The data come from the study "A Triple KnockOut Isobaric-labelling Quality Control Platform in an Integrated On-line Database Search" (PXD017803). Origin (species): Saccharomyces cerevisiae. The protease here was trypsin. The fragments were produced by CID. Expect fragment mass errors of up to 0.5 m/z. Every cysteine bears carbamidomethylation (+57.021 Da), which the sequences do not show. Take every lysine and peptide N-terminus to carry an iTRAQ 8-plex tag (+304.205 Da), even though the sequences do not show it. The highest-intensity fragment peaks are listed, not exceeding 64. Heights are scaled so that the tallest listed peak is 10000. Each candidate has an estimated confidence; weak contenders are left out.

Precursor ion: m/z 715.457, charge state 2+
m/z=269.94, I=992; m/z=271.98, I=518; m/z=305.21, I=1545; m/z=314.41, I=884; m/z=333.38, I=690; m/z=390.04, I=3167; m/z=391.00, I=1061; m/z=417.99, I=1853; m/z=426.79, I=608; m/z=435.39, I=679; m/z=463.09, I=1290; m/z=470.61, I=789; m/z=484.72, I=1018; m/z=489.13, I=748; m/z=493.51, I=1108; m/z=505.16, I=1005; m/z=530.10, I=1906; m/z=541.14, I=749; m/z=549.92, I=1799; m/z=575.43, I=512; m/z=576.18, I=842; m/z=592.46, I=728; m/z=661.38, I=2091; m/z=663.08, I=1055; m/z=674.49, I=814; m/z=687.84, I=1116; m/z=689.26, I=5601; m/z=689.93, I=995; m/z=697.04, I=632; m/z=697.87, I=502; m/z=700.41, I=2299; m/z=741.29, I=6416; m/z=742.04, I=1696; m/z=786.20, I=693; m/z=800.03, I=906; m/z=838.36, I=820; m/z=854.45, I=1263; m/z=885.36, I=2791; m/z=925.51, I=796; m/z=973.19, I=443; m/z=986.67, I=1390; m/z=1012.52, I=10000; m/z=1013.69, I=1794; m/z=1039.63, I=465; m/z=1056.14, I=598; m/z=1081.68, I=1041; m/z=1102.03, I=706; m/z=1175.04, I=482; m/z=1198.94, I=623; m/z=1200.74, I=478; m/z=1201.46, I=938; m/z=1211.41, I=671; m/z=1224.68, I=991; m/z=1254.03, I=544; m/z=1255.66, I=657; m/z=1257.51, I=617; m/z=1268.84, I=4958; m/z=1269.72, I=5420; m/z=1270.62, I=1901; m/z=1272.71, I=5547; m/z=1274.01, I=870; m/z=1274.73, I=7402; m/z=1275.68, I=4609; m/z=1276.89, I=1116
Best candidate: ISAIPVTLGVR (99%)
PTMs: only the fixed ones
Molecular formula: C58[13C]7H116N17[15N]O17
Theoretical neutral mass: 1428.8971 Da
Explained intensity: 39%
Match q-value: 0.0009
Organism: Saccharomyces cerevisiae
Specificity: one end was not made by the enzyme
Peak labels: 390.04 a1, 417.99 b1, 463.09 y9(2+), 505.16 b2, 576.18 b3, 661.38 a4, 689.26 b4, 741.29 y7, 786.20 b5, 854.45 y8, 885.36 b6, 925.51 y9, 986.67 b7, 1012.52 y10, 1013.69 y10+i, 1081.68 b8-H2O, 1255.66 b10